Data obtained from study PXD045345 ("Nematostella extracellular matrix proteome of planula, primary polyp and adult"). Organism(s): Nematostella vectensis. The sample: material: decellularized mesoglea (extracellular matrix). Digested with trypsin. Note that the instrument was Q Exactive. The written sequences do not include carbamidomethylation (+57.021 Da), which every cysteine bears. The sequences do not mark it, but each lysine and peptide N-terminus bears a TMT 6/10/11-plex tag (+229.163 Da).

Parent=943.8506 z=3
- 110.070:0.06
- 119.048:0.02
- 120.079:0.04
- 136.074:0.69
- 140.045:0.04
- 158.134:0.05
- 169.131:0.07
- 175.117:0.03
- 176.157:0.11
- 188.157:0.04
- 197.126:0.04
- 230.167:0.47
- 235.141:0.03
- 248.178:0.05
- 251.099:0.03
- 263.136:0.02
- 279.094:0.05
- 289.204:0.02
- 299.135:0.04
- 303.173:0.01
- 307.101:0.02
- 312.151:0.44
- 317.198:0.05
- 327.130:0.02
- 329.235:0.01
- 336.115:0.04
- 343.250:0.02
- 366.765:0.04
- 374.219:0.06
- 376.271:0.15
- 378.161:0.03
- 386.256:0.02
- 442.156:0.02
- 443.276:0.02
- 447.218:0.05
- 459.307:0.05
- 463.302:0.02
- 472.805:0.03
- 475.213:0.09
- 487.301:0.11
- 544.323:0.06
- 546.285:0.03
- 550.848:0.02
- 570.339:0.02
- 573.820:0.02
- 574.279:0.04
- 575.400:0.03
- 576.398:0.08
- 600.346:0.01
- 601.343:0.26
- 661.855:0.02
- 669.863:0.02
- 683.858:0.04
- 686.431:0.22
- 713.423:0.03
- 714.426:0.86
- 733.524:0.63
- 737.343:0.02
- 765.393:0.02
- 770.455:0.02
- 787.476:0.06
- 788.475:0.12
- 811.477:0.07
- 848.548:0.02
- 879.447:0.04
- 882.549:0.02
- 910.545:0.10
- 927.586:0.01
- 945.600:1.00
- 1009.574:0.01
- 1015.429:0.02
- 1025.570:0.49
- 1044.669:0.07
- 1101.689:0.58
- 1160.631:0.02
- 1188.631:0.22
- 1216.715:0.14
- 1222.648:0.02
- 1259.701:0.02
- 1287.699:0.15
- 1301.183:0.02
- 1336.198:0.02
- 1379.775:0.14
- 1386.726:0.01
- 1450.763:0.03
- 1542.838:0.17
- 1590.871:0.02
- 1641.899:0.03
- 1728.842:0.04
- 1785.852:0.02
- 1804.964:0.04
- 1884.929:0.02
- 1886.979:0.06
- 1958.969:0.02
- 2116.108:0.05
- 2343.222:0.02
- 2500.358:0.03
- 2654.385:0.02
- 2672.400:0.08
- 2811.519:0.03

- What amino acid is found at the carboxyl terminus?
  Lysine (K)

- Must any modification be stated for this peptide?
  Negative.

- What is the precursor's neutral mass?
  Computed: 2828.530 Da. Method: (m/z − 1.00728) × 3.

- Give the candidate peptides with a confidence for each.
  SGLGGLPVDYVYYDGVPDKK - 0.99

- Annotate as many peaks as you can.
  immonium Y (136.074), internal PV-CO (169.131), internal PV (197.126), cleaved tag (230.167), internal YV-CO (235.141), internal DY-CO (251.099), internal YV (263.136), internal DY (279.094), a1+ (289.204), internal YY-CO (299.135), internal PVD (312.151), b1+ (317.198), internal YY (327.130), internal YDG (336.115), b2+ (374.219), y1+ (376.271), internal VDY (378.161), internal YYD (442.156), a3+ (459.307), internal PVDY (475.213), b3+ (487.301), b4+ (544.323), internal PDK (570.339), internal PVDYV (574.279), y7-NH3++ (600.346), b5+ (601.343), a6+ (686.431), b6+ (714.426), y2+ (733.524), internal PVDYVY (737.343), b7+ (811.477), y3+ (848.548), a8+ (882.549), b8+ (910.545), y4-H2O+ (927.586), y4+ (945.600), b9+ (1025.570), y5+ (1044.669), y6+ (1101.689), a10+ (1160.631), b10+ (1188.631), y7+ (1216.715), a11+ (1259.701), b11+ (1287.699), y8+ (1379.775), b12+ (1450.763), y9+ (1542.838), y10+ (1641.899), b14+ (1728.842), b15+ (1785.852), y11+ (1804.964), b16+ (1884.929), y14+ (2116.108), y17+ (2343.222)

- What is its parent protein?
  DUF885 domain-containing protein (NEMVEDRAFT_v1g219291, A7SY04), residues 357 to 376.

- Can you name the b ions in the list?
  b1, b2, b3, b4, b5, b6, b7, b8, b9, b10, b11, b12, b14, b15 and b16.